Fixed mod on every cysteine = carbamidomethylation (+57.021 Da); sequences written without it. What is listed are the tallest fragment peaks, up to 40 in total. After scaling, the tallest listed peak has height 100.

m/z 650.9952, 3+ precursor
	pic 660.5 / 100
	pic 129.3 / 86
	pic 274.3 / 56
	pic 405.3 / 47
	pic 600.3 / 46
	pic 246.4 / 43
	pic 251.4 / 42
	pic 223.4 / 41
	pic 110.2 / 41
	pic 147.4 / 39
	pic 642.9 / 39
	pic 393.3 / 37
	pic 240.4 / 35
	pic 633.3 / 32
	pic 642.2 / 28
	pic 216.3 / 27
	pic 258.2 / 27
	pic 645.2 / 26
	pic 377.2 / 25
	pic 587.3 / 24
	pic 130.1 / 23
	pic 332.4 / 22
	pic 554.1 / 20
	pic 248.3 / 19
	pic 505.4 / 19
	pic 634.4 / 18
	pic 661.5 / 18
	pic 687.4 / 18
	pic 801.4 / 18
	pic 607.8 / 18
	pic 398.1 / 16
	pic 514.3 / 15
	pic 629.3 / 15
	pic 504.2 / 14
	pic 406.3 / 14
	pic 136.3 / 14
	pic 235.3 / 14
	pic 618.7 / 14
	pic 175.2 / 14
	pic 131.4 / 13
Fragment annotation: none
Leading candidate: no confident match
Neutral mass: 1949.964 Da

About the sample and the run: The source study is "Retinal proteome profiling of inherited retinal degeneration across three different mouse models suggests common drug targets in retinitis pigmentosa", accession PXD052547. The sample was sourced from Mus musculus. Sample details: material: retina; genotype: RhoP23H/WT heterozygous; health: retinitis pigmentosa model (autosomal dominant). Digestion protease: trypsin. These are HCD spectra acquired on Orbitrap Fusion Lumos. Fragments were measured at unit resolution, so match them within 0.5 m/z.